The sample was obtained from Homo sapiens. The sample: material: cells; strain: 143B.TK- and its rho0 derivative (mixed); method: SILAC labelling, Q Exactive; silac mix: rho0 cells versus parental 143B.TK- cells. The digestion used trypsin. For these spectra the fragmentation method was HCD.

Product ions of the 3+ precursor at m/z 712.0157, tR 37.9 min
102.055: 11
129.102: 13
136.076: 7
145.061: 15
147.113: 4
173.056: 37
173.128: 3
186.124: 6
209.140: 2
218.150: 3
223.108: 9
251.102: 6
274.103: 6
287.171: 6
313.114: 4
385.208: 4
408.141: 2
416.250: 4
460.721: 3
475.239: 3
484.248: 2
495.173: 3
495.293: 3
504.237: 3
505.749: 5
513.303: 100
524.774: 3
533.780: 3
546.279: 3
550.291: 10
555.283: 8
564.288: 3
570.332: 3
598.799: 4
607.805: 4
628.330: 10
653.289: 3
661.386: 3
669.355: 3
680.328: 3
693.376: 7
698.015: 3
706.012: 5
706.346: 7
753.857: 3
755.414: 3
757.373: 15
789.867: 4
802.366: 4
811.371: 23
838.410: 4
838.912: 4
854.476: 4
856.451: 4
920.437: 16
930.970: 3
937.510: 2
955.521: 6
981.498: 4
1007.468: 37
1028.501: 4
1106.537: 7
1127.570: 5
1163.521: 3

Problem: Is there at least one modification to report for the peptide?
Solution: Yes. On the peptide: carbamylation on the N-terminus.

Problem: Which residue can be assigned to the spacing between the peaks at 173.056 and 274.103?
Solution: The difference is 101.047, which corresponds to threonine (T), residue mass 101.048.

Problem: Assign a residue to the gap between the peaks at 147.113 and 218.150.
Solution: Delta = 71.037; match: alanine (A) (residue mass 71.037).

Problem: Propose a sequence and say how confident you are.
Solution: {"(+43.01)-ETGKPKGDATVSYEDPPTAK": "secure, 99%"}

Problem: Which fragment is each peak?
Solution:
| m/z | ion |
|---|---|
| 102.055 | imm E |
| 129.102 | y1-H2O |
| 136.076 | imm Y |
| 145.061 | a1 |
| 147.113 | y1 |
| 173.056 | b1 |
| 186.124 | int. GK |
| 218.150 | y2 |
| 223.108 | int. SY-CO |
| 251.102 | int. SY |
| 274.103 | b2 |
| 287.171 | int. TGK |
| 313.114 | b3-H2O |
| 408.141 | int. YED |
| 416.250 | y4 |
| 460.721 | y8^2 |
| 495.173 | int. SYED |
| 495.293 | y5-H2O |
| 504.237 | y9^2 |
| 505.749 | b10-H2O^2 |
| 513.303 | y5 |
| 555.283 | b11-H2O^2 |
| 564.288 | b11^2 |
| 598.799 | b12-H2O^2 |
| 607.805 | b12^2 |
| 628.330 | y6 |
| 680.328 | b13-H2O^2 |
| 706.012 | p-H2O^3 |
| 706.346 | p-NH3^3 |
| 753.857 | b14^2 |
| 757.373 | y7 |
| 802.366 | b15-H2O^2 |
| 811.371 | b15^2 |
| 838.410 | y16^2 |
| 838.912 | y16^2 iso1 |
| 920.437 | y8 |
| 930.970 | y18^2 |
| 981.498 | y19^2 |
| 1007.468 | y9 |
| 1028.501 | b10 |
| 1106.537 | y10 |
| 1127.570 | b11 |

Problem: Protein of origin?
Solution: RNA-binding protein EWS (EWSR1, Q01844), residues 405 to 424.

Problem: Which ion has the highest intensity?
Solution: Ion: y5. m/z: 513.303. Corresponds to the last 5 residues (PPTAK), charge 1+.